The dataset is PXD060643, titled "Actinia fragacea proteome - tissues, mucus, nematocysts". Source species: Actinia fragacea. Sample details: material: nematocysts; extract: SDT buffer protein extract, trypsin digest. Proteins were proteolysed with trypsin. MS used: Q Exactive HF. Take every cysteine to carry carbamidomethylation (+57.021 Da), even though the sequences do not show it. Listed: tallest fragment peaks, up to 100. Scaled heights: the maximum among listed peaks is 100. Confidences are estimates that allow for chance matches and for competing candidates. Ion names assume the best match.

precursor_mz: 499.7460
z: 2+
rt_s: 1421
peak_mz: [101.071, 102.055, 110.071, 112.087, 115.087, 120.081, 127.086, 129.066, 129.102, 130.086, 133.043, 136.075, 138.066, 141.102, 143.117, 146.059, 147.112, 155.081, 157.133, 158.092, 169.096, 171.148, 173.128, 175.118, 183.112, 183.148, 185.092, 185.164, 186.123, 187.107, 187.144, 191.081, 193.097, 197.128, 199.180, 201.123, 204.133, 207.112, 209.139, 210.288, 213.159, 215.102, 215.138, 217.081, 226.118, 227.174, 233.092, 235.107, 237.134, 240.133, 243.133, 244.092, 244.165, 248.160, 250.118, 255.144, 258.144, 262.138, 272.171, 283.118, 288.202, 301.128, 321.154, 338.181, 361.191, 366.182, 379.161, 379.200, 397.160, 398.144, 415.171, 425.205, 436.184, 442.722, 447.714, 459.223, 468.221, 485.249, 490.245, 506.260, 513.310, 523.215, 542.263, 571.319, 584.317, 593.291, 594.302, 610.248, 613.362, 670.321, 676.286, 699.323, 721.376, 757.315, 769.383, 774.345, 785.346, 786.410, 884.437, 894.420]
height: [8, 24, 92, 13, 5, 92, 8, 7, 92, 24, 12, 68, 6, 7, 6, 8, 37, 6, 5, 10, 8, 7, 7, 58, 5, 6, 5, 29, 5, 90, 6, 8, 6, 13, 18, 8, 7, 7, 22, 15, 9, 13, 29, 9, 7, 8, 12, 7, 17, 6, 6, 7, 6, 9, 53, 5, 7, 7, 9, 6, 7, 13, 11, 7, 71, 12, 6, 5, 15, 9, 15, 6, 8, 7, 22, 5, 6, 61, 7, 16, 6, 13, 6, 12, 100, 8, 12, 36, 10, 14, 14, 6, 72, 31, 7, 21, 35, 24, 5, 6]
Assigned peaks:
m/z 175.118: y1
m/z 338.181: y2
m/z 485.249: y3
m/z 584.317: y4
m/z 721.376: y5
m/z 361.191: y5(2+)
m/z 884.437: y6
m/z 442.722: y6(2+)
m/z 415.171: b3
m/z 158.092: y1-NH3
m/z 321.154: y2-NH3
m/z 468.221: y3-NH3
m/z 397.160: b3-H2O
m/z 398.144: b3-NH3
m/z 250.118: a2
m/z 209.139: int. HV-CO
m/z 237.134: int. HV
m/z 301.128: int. YH
m/z 110.071: H immonium
m/z 112.087: R-NH3 immonium
m/z 120.081: F immonium
m/z 136.075: Y immonium
Best match: NYHVFYR
ID confidence: 99%
Molecular formula: C48H63N13O11 | Explained intensity: 44% | Bonds covered: 6 of 6 | Source protein: Unconventional myosin-VI-like isoform X1 (LOC116306798, A0A6P8J413) | Observed mass: 997.477 Da
Probably co-isolated: DVDGAYMTK (2+), giving y1 147.112, b2 215.102, y2 248.160, y3 379.200, y4 542.263, y6 670.321, y7 785.346